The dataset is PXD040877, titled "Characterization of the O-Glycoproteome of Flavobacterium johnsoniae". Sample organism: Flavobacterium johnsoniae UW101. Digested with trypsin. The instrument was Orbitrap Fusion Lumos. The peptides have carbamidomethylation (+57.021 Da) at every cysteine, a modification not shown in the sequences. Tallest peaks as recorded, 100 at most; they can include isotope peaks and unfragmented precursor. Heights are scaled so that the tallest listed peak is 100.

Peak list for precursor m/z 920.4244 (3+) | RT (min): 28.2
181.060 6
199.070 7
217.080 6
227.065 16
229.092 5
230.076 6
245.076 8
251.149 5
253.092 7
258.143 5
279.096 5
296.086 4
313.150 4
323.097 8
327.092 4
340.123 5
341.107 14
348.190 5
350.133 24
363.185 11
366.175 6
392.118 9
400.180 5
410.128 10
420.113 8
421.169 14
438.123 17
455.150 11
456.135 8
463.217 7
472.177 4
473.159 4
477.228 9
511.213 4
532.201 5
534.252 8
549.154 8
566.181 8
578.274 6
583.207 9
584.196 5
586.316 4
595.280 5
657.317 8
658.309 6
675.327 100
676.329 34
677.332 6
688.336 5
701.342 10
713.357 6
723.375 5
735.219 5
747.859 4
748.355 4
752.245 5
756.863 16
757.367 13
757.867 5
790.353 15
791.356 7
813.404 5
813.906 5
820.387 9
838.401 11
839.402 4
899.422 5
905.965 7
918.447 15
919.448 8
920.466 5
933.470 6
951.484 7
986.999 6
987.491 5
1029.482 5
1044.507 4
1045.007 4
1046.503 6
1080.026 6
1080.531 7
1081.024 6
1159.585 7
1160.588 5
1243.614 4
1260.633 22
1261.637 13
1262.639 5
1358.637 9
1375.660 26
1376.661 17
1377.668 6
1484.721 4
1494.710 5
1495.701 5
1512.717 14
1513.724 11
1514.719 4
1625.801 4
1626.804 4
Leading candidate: EDNNQADYAIIHN[Deamidated]TLQKDPTNSEK - 99%
Modified residues: deamidation on N13
Molecular formula: C115H179N33O46
Species: Flavobacterium johnsoniae
Neutral mass: 2758.251 Da
Residues whose order the peaks leave open: E1-D2, Y8-I10, S22-K24
Fragment ions:
363.185 → y3
477.228 → y4
578.274 → y5
675.327 → y6
790.353 → y7
918.447 → y8
1046.503 → y9
1159.585 → y10
1260.633 → y11
1375.660 → y12
688.336 → y12²⁺
1512.717 → y13
756.863 → y13²⁺
1625.801 → y14
813.404 → y14²⁺
986.999 → y17²⁺
1044.507 → y18²⁺
1080.026 → y19²⁺
245.076 → b2
473.159 → b4
258.143 → y2-H2O
657.317 → y6-H2O
1029.482 → y9-NH3
1243.614 → y11-NH3
1358.637 → y12-NH3
1494.710 → y13-H2O
1495.701 → y13-NH3
747.859 → y13-H2O²⁺
748.355 → y13-NH3²⁺
227.065 → b2-H2O
341.107 → b3-H2O
455.150 → b4-H2O
456.135 → b4-NH3
583.207 → b5-H2O
584.196 → b5-NH3
217.080 → a2
229.092 → NN internal
230.076 → DN internal
251.149 → IH internal
253.092 → HN[Deamidated] internal
279.096 → DY internal
313.150 → PTN internal
348.190 → YAI internal
350.133 → ADY internal
366.175 → IHN[Deamidated] internal
400.180 → PTNS internal
421.169 → ADYA internal
463.217 → DYAI internal
472.177 → DNNQ internal
676.329 → y6 iso1
677.332 → y6 iso2
757.367 → y13²⁺ iso1
757.867 → y13²⁺ iso2
791.356 → y7 iso1
813.906 → y14²⁺ iso1
919.448 → y8 iso1
1045.007 → y18²⁺ iso1
1080.531 → y19²⁺ iso1
1081.024 → y19²⁺ iso2
1160.588 → y10 iso1
1261.637 → y11 iso1
1262.639 → y11 iso2
1376.661 → y12 iso1
1377.668 → y12 iso2
1513.724 → y13 iso1
1514.719 → y13 iso2
1626.804 → y14 iso1